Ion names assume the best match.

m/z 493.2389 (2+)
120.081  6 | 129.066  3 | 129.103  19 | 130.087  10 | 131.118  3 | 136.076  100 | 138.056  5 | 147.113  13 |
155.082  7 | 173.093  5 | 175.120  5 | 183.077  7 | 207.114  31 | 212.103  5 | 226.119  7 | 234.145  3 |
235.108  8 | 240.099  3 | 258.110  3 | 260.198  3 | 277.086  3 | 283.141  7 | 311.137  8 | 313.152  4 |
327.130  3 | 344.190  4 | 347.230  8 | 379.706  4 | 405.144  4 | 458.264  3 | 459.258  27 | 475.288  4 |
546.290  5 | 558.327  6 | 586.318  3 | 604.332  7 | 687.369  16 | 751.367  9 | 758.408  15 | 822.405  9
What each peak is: y1 147.113; y2 260.198; y3 347.230; y4 475.288; y5 604.332; y6 751.367; y7 822.405; b2 235.108; y1-18 129.103; y1-17 130.087; y4-17 458.264; y5-18 586.318; y6-64 687.369; y7-64 758.408; a2 207.114; EQ-18 internal 240.099; EQ internal 258.110; M(+15.99)E internal 277.086; M(+15.99)EQ internal 405.144; immonium Y 136.076
Proposed sequence: YAM(+15.99)EQSIK [99%]
PTMs: oxidation on M3; Elemental formula: C42H68N10O15S; Calculated monoisotopic mass: 984.4586 Da; Error: +4.7 ppm; Share of listed intensity explained: 68%; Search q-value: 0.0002; From protein: Poly(U)-binding-splicing factor PUF60 (PUF60, Q9UHX1); Measured neutral mass: 984.463 Da; Order not shown by the fragments: none

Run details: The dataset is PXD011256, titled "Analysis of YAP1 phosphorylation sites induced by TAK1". This one is from Homo sapiens. Conditions of this sample: strain: HEK293T; material: cells; genotype: Flag-YAP with HA-TAK1 overexpression; extract: anti-Flag immunoprecipitate (YAP). Digestion protease: trypsin. Instrument: LTQ Orbitrap Elite (fragmentation by HCD).